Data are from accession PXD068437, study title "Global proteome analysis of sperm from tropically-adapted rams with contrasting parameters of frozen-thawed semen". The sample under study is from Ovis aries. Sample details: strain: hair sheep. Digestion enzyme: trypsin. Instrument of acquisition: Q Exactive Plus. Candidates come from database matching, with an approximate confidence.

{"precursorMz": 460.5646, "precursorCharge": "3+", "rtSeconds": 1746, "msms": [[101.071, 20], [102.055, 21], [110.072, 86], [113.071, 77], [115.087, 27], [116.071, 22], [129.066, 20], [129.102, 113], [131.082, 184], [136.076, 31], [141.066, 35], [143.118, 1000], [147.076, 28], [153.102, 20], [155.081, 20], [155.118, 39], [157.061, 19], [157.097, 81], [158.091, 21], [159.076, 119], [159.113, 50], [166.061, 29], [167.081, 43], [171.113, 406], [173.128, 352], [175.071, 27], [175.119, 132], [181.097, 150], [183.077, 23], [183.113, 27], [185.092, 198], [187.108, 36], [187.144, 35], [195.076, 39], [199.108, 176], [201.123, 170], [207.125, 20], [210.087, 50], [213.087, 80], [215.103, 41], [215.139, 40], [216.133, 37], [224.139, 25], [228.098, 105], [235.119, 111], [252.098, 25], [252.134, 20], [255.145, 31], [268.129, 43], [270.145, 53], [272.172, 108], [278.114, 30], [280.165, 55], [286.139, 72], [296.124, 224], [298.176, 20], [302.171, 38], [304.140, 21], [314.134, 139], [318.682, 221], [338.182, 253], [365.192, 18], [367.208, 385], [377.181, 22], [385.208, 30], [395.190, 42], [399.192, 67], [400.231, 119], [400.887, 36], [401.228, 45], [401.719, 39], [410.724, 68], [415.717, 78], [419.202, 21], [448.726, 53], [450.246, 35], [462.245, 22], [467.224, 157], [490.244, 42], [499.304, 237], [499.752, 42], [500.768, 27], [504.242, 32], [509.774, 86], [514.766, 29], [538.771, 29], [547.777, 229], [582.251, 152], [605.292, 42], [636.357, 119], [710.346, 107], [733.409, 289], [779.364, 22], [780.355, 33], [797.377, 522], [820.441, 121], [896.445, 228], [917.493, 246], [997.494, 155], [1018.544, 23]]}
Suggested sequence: AVDPTVSKDEYR
Chance of being right: 0.99
Precursor error: -0.6 ppm | Intensity explained: 44% | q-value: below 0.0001 | Measured neutral mass: 1378.672 Da | Residues whose order the peaks leave open: A1-V2
Fragment matches:
* 143.12 = a_2
* 797.38 = y_6
* 171.11 = b_2
* 338.18 = y_2
* 547.78 = y_9(2+)
* 896.45 = y_7
* 296.12 = int(DPT-H2O)
* 467.22 = y_3
* 997.49 = y_8
* 582.25 = y_4
* 314.13 = int(DPT)
* 175.12 = y_1
* 710.35 = y_5
* 286.14 = b_3
* 399.19 = y_6(2+)
* 280.17 = int(PTV-H2O)
* 448.73 = y_7(2+)
* 268.13 = b_3-H2O
* 605.29 = y_10(2+)
* 490.24 = y_8-H2O(2+)
* 780.36 = y_6-NH3
* 136.08 = imm Y
* 385.21 = int(PTVS)
* 538.77 = y_9-H2O(2+)
* 779.36 = y_6-H2O
* 102.06 = imm E
* 158.09 = y_1-NH3
* 153.10 = b_2-H2O
* 298.18 = int(PTV)